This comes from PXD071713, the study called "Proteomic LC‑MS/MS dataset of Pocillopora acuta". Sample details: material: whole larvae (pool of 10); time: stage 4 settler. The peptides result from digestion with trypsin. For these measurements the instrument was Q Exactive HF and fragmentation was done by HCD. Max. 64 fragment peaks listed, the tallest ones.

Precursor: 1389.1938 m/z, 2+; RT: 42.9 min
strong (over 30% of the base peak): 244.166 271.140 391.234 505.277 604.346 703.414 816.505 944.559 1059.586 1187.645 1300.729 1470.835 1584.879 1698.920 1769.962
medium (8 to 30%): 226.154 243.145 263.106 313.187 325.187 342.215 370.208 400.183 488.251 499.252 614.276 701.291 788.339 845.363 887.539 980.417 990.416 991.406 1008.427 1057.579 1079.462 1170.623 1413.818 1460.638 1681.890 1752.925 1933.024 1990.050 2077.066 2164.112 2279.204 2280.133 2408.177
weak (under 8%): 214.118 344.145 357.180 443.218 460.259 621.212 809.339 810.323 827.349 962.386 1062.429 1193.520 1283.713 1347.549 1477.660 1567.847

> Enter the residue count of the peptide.
The peptide is 27 residues long.

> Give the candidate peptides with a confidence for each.
GNVVEDSSGYANNGILQDGAIVVNFPK (confidence 99%)

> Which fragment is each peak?
internal NV: 214.118
y2-H2O: 226.154
a3: 243.145
y2: 244.166
b3: 271.140
internal NVV: 313.187
a4: 342.215
internal VED: 344.145
internal LQD: 357.180
b4: 370.208
y3: 391.234
internal VVED: 443.218
internal VVNF: 460.259
y4-NH3: 488.251
b5: 499.252
y4: 505.277
y5: 604.346
b6: 614.276
y6: 703.414
b8: 788.339
y7: 816.505
b9-H2O: 827.349
b9: 845.363
y8: 887.539
y9: 944.559
b10-H2O: 990.416
b10-NH3: 991.406
b10: 1008.427
y10: 1059.586
b11-NH3: 1062.429
b11: 1079.462
y11-NH3: 1170.623
y11: 1187.645
b12: 1193.520
y12-NH3: 1283.713
y12: 1300.729
b14-NH3: 1347.549
y13: 1413.818
b15-NH3: 1460.638
y14: 1470.835
b15: 1477.660
y15-NH3: 1567.847
y15: 1584.879
y16-NH3: 1681.890
y16: 1698.920
y17-NH3: 1752.925
y17: 1769.962
y18: 1933.024
y19: 1990.050
y20: 2077.066
y21: 2164.112
y23: 2408.177

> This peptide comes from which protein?
LamG-like jellyroll fold domain-containing protein (pdam_00006420, A0A3M6UY06, Pocillopora damicornis), residues 67 to 93 (other genes whose proteins hold it: 1).